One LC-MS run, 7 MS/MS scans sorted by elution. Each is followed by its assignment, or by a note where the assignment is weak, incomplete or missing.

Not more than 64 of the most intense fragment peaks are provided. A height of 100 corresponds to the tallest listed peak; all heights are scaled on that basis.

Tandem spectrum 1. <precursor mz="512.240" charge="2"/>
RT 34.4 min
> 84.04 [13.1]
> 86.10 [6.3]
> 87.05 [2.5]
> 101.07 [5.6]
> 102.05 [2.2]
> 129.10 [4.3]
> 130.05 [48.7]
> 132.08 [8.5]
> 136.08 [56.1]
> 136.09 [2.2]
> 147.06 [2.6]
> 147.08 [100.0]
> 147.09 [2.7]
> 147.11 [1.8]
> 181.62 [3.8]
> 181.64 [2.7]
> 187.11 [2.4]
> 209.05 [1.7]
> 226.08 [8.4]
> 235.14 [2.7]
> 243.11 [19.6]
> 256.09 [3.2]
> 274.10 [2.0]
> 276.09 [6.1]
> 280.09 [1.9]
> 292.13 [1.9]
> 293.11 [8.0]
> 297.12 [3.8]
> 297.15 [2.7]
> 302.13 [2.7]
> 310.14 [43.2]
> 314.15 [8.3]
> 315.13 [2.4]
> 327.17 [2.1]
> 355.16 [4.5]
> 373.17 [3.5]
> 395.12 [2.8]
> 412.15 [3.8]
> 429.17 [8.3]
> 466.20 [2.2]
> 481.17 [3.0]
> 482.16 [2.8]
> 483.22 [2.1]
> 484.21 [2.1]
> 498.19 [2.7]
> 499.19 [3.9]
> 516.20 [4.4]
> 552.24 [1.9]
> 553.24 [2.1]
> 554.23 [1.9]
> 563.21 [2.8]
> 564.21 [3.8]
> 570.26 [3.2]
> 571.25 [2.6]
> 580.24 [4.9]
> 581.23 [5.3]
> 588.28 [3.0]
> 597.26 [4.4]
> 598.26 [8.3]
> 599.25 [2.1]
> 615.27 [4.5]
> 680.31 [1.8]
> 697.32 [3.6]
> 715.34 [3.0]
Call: NQADSVVYQ - 0.99
Bonds covered: 7 of 8
Peaks accounted for:
y1: 147.08
y2: 310.14
b2: 243.11
b3: 314.15
b4: 429.17
b5: 516.20
b6: 615.27
y1-NH3: 130.05
y2-H2O: 292.13
y2-NH3: 293.11
b2-NH3: 226.08
b3-NH3: 297.12
b4-NH3: 412.15
b6-H2O: 597.26
a1: 87.05
internal-SV: 187.11
internal-ADS-H2O: 256.09
internal-ADS: 274.10
internal-DSV: 302.13
internal-QAD: 315.13
internal-ADSV: 373.17
immonium Q-NH3: 84.04
immonium Q: 101.07
immonium Y: 136.08

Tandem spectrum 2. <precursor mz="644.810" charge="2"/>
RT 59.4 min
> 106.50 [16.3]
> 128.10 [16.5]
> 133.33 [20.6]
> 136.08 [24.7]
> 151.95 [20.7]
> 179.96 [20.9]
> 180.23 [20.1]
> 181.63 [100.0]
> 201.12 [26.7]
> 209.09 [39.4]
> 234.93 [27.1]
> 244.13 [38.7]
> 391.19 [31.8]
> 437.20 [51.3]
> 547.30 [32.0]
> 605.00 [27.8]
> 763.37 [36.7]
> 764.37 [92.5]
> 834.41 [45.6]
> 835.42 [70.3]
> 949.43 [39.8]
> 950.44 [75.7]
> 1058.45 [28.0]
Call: EPLDASEFRPQ - 0.99
Bonds covered: 5 of 10
Peaks accounted for:
y2: 244.13
y4: 547.30
y6: 763.37
y7: 834.41
y8: 949.43
b2-H2O: 209.09
b4-H2O: 437.20

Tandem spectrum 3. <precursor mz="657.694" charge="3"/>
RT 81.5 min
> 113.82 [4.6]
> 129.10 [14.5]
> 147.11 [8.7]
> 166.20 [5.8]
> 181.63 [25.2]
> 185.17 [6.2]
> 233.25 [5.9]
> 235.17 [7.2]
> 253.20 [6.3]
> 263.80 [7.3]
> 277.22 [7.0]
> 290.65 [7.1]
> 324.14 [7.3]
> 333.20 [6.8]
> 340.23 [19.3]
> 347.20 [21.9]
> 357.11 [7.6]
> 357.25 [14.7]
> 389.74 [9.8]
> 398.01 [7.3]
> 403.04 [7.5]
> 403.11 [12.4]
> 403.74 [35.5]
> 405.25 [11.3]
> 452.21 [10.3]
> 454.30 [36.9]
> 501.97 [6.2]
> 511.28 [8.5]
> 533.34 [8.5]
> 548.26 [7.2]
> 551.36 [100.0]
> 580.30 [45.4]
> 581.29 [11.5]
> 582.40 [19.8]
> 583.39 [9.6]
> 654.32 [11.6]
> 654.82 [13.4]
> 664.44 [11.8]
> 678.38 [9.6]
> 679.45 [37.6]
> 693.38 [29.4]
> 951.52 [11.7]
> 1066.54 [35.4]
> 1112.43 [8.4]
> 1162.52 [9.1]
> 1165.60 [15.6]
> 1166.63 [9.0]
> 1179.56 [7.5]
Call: KQWHIIVN[Deamidated]GDDIPPPIK - 0.98
Bonds covered: 10 of 16
Peaks accounted for:
y1: 147.11
y3: 357.25
y4: 454.30
y5: 551.36
y6: 664.44
y9: 951.52
y10: 1066.54
y11: 1165.60
b4: 580.30
b4++: 290.65
b5: 693.38
b5++: 347.20
b6++: 403.74
b11++: 654.32
y1-H2O: 129.10
y3-NH3: 340.23
internal-WH: 324.14
internal-N[Deamidated]GDD: 403.11
internal-IPPP: 405.25
b11++ isotope: 654.82

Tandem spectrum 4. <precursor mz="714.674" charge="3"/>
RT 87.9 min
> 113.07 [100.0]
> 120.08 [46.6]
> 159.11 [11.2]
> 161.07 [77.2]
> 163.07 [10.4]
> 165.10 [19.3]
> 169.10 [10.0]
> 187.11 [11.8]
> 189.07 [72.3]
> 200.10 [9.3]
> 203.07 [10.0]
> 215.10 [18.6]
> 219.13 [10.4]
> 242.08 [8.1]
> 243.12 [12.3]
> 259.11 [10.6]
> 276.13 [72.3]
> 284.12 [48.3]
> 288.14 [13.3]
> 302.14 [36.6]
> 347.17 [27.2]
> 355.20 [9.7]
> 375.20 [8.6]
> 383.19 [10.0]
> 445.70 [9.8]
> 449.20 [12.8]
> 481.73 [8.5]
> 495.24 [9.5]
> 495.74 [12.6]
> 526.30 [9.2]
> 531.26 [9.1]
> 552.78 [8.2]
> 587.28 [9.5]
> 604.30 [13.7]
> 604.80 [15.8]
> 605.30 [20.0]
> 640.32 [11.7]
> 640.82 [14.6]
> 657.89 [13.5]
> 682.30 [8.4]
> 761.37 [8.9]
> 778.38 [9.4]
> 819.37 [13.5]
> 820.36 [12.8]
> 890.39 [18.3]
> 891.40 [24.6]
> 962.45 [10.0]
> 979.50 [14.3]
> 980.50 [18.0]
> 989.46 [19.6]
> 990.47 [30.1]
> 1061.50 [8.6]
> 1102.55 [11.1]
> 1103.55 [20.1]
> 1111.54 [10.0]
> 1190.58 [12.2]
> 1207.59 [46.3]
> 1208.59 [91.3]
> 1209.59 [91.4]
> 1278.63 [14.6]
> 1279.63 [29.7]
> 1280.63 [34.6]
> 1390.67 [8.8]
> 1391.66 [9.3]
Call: GMVDSVFQAPMGTGTHHAVLS - 0.90
Bonds covered: 7 of 20
Peaks accounted for:
y2: 219.13
y5: 526.30
y10: 979.50
y12: 1207.59
y12++: 604.30
y13: 1278.63
b2: 189.07
b3: 288.14
b19++: 962.45
a2: 161.07
internal-VDS-H2O: 284.12
internal-VDS: 302.14
internal-FQA: 347.17
internal-VFQ: 375.20
internal-DSVF: 449.20
immonium F: 120.08
y12++ isotope: 604.80
y12++ 2nd isotope: 605.30

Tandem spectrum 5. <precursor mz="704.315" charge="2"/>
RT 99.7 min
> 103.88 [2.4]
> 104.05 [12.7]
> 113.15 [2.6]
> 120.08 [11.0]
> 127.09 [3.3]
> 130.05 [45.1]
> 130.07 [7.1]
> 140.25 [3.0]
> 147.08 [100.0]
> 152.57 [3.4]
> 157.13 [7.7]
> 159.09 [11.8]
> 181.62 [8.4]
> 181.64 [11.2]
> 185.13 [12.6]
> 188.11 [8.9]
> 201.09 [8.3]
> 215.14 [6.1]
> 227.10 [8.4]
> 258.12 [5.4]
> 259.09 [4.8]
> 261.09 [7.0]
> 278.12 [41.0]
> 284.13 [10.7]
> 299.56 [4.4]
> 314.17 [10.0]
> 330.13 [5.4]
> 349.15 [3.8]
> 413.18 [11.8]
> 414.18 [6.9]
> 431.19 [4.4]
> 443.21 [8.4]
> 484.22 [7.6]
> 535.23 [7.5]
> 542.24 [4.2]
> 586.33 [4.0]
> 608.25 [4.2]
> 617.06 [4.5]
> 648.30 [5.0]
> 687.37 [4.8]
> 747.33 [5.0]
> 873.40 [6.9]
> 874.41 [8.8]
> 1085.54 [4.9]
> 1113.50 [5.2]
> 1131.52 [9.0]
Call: LAEEFGPEWAMQ - 0.99
Bonds covered: 7 of 11
Peaks accounted for:
y1: 147.08
y2: 278.12
y3: 349.15
y4: 535.23
b2: 185.13
b3: 314.17
b4: 443.21
b8: 873.40
y1-NH3: 130.05
y2-NH3: 261.09
a2: 157.13
internal-AE: 201.09
internal-PE: 227.10
internal-WA: 258.12
internal-EE: 259.09
internal-GPE: 284.13
internal-AEE: 330.13
internal-PEW: 413.18
internal-EFGP: 431.19
internal-PEWA: 484.22
immonium M: 104.05
immonium F: 120.08
immonium W: 159.09

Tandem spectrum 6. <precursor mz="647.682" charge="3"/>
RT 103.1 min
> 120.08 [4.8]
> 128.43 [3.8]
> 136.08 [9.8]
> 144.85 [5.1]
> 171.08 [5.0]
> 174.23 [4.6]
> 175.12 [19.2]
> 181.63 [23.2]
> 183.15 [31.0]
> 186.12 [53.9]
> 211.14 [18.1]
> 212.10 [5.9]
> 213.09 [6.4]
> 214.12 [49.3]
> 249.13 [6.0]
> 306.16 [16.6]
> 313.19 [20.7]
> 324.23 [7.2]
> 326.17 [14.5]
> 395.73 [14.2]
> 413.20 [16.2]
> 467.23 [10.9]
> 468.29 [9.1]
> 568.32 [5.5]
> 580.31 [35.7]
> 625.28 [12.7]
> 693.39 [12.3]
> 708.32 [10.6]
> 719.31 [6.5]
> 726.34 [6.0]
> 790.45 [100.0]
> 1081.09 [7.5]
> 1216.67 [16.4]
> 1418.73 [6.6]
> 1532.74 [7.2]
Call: NVVPIDSPDTLPIIYER - 0.99
Bonds covered: 9 of 16
Peaks accounted for:
y1: 175.12
y3: 467.23
y4: 580.31
y5: 693.39
y6: 790.45
y6++: 395.73
y10: 1216.67
y12: 1418.73
b2: 214.12
b3: 313.19
a2: 186.12
internal-PI-CO: 183.15
internal-PI: 211.14
internal-PD: 213.09
internal-LPI: 324.23
internal-PID: 326.17
internal-PIDSPD: 625.28
immonium Y: 136.08

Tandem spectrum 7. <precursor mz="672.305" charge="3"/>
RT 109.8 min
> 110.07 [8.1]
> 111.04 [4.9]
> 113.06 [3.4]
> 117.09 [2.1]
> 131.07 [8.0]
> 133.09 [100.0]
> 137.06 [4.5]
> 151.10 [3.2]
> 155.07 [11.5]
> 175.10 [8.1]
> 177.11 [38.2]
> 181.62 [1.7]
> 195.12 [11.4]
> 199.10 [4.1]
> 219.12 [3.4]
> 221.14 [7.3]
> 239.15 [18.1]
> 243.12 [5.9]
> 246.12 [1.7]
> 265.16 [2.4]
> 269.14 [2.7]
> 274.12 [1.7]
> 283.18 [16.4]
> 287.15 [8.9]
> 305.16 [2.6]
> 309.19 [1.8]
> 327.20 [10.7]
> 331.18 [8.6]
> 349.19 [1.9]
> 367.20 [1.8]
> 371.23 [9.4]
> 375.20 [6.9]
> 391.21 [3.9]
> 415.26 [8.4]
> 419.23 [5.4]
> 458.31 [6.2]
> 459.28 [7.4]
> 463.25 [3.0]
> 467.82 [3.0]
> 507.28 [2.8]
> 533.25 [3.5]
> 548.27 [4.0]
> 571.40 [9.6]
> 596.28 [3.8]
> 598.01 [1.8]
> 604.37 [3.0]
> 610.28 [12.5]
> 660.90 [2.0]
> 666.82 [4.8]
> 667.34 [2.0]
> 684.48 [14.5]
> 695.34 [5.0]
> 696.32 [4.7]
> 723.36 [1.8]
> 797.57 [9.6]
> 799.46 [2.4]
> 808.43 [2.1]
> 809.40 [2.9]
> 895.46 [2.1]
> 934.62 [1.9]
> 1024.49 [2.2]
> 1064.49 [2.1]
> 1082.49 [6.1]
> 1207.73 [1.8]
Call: SWGVDDM[Oxidation]ALESLFSEQGK - 0.75 / another sequence or form - 0.25
Peaks accounted for:
y5: 548.27
y6: 695.34
y7: 808.43
y8: 895.46
y9: 1024.49
b2: 274.12
a2: 246.12

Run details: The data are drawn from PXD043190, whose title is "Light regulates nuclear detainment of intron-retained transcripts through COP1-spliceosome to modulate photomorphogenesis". Species: Arabidopsis thaliana. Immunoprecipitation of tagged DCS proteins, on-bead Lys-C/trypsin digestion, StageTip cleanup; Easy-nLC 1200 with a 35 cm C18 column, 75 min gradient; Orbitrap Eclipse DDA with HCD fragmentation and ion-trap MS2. Recorded for this sample: genotype: DCS2 overexpression (YFP tag); treatment: immunoprecipitation bait DCS2 (YFP tag). Cleavage enzyme: trypsin. Precursor fragmentation: HCD.